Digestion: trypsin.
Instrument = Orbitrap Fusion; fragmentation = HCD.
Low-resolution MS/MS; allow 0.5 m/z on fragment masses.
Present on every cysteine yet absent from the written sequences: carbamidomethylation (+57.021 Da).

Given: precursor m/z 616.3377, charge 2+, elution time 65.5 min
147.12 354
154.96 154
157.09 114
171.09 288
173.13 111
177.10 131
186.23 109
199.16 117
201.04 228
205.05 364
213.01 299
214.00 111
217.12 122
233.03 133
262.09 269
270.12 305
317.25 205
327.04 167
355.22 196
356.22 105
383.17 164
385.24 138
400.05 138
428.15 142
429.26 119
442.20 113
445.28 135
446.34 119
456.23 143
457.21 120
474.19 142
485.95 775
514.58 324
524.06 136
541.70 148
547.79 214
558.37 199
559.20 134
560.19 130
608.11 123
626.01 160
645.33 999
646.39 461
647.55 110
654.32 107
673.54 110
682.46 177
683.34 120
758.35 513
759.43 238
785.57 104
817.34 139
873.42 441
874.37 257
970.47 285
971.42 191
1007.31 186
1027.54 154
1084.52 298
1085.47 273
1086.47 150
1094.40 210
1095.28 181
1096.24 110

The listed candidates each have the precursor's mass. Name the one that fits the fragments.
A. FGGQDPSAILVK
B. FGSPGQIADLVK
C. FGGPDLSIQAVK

Option C.

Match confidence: 99%
Matched peaks: {"147.12": "y1", "177.10": "a2", "205.05": "b2", "262.09": "b3", "317.25": "y3", "428.15": "y4-NH3 or y8-H2O++", "445.28": "y4", "456.23": "b5-H2O", "474.19": "b5", "485.95": "y9++", "514.58": "y10++", "558.37": "y5", "645.33": "y6", "646.39": "y6 isotope", "758.35": "y7", "759.43": "y7 isotope", "873.42": "y8", "874.37": "y8 isotope", "970.47": "y9", "971.42": "y9 isotope", "1027.54": "y10", "1084.52": "y11"}